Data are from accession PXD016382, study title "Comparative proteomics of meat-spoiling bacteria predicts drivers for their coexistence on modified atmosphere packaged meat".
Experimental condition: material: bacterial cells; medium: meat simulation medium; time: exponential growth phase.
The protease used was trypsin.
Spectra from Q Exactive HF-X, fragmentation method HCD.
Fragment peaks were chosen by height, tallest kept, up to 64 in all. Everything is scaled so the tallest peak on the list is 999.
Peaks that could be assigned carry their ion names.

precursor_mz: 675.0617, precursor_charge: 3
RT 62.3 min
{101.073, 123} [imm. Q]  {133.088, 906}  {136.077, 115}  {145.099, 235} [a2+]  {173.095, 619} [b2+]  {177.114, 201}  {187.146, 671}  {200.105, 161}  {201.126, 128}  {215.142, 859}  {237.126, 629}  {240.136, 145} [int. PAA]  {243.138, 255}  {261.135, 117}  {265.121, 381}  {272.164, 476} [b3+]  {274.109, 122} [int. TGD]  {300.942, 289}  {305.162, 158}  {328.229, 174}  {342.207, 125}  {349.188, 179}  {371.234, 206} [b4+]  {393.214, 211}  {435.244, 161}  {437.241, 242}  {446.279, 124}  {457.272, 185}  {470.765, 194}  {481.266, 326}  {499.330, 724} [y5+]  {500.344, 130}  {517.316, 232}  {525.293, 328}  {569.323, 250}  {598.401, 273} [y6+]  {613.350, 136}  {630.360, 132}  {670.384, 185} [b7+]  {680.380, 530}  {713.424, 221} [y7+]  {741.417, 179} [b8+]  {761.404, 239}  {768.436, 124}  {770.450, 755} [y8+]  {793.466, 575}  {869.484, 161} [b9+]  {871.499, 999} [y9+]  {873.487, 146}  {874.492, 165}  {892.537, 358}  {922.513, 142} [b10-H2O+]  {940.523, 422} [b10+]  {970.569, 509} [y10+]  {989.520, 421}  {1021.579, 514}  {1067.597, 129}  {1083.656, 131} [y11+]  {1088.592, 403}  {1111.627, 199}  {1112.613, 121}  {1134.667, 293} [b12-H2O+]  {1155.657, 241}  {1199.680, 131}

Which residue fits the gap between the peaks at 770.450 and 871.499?
The spacing comes out at 101.049. That corresponds to threonine (T), residue mass 101.048.

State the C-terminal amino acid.
Lysine (K)

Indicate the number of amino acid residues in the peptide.
It has 21 residues.

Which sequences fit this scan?
TAVVEGLAQAIVTGDVPAAIK, very high
Probable second peptide in the scan: TLIEVLYATGLR [z=2] - b2+ 215.142, b3+ 328.229, y4+ 446.279, b4+ 457.272, y5+ 517.316, y6+ 680.380, y7+ 793.466, y8+ 892.537, y9+ 1021.579